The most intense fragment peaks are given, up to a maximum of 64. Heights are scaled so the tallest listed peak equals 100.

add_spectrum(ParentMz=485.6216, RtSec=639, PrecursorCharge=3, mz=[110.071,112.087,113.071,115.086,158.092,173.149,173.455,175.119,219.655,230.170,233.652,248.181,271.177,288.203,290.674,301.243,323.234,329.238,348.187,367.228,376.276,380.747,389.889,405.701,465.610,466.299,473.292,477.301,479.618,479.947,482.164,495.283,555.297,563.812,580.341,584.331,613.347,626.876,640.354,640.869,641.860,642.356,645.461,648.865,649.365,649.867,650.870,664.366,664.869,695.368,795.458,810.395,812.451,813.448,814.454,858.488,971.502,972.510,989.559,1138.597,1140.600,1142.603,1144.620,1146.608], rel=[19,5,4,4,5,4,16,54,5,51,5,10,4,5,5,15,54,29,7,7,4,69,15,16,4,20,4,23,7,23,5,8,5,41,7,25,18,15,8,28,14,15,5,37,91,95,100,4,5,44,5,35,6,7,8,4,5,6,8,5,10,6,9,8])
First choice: (tmt)-VHNDDK(tmt)LR
Match probability: 99%
Molecular formula: C57[13C]8H109N17[15N]2O18
Calculated monoisotopic mass: 1453.8407 Da
Precursor error: +1.6 ppm
Share of listed intensity explained: 52%
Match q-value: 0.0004
Source protein: Glutathione S-transferase C-terminal domain-containing protein (GSTCD, Q8NEC7)
Taxon: Homo sapiens
Observed mass: 1453.843 Da
Order not fixed by the main ion series: none
Assigned peaks: 380.747 is y4++, 323.234 is y3++, 175.119 is y1+, 230.170 is intact tag, 695.368 is b4+, 563.812 is y7++, 810.395 is b5+, 329.238 is b1+, 640.869 is b7++, 584.331 is b6++, 479.947 is precursor-NH3+++, 466.299 is b2+, 110.071 is imm. H, 405.701 is b5++, 301.243 is a1+, 495.283 is y6++, 989.559 is y6+, 348.187 is b4++, 479.618 is precursor-H2O+++, 580.341 is b3+, 290.674 is b3++, 233.652 is b2++, 112.087 is imm. R-NH3, 645.461 is y3+, 288.203 is y2+, 158.092 is y1-NH3+, 482.164 is int HNDD, 555.297 is y7-NH3++, 473.292 is int DK(tmt), 858.488 is y5-NH3+, 271.177 is y2-NH3+

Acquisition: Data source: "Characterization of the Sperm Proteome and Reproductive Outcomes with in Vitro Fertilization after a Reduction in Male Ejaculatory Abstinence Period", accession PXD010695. Source species: Homo sapiens. Conditions of this sample: material: sperm from semen; clinical group: normal. The enzyme used for digestion was trypsin. Instrument used: Orbitrap Fusion. Fragmentation used: HCD.